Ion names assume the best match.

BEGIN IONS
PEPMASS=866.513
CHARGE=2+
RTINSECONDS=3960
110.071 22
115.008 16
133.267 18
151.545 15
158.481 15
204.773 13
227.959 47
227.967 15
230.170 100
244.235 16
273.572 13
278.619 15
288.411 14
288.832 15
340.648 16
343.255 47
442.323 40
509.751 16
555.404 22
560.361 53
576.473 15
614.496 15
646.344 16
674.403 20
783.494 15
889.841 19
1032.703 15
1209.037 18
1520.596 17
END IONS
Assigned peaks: y3 +PSK[+229.1629] = 560.361; y4 +N = 674.403; b1 +[+229.1629]-L = 343.255; b2 +V = 442.323; b3 +I = 555.404; b5 +NN = 783.494; cleaved tag = 230.170
Interpretation: [+229.1629]-LVINNFQNPSK[+229.1629]
Confidence: secure, 99%
PTMs: a TMT 6/10/11-plex tag on the N-terminus and a TMT 6/10/11-plex tag on K11 | Formula: C73[13C]8H132N18[15N]2O21 | Calculated monoisotopic mass: 1731.0085 Da | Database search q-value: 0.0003 | Observed mass: 1731.011 Da | Residues the ladder does not order: F6-Q7, P9-K11

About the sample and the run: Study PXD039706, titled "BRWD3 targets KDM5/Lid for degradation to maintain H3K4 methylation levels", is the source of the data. The biological material was derived from Drosophila melanogaster. Sample conditions: material: embryos; time: 18-24 h after egg laying; extract: anti-HA immunoprecipitation; mixed conditions: BRWD3-HA IP and Oregon-R control IP, 3 replicates each. Proteolysis was carried out with trypsin. Instrument: Orbitrap Fusion, HCD.